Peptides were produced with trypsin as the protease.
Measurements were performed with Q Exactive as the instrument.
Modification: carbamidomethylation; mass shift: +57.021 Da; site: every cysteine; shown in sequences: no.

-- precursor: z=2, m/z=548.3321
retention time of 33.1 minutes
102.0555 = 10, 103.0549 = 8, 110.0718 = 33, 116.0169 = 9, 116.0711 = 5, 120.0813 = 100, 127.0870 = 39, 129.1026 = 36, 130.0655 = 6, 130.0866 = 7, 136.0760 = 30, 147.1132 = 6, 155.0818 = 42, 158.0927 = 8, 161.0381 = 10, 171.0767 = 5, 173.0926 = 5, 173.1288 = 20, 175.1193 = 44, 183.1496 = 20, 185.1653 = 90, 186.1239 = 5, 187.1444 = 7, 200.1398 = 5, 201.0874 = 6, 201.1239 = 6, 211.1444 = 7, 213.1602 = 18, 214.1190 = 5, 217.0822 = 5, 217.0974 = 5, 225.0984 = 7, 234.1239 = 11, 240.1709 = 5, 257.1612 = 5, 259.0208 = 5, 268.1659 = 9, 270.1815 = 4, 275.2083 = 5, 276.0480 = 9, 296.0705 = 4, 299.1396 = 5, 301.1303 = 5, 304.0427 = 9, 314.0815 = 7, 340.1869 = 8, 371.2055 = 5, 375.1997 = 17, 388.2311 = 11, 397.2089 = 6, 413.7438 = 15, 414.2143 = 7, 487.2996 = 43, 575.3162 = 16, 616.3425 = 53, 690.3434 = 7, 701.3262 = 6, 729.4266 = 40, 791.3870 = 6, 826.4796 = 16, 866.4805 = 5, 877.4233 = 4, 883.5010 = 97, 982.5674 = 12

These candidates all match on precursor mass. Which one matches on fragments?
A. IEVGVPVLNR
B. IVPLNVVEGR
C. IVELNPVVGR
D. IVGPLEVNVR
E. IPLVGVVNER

Answer: D
For the b and y ions, the match counts are 2 for A, 4 for B, 4 for C, 11 for D and 4 for E.

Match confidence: 0.99
Matched peaks:
102.0555: imm. E
127.0870: internal-GP-CO
155.0818: internal-GP
158.0927: y1-NH3
175.1193: y1
183.1496: internal-PL-CO
185.1653: a2
186.1239: internal-VN-CO
211.1444: internal-PL
213.1602: b2
214.1190: internal-VN
257.1612: y2-NH3
268.1659: internal-GPL
270.1815: b3
340.1869: internal-PLE
371.2055: y3-NH3
388.2311: y3
397.2089: internal-GPLE
413.7438: y7^2
487.2996: y4
616.3425: y5
729.4266: y6
826.4796: y7
866.4805: y8-NH3
883.5010: y8
982.5674: y9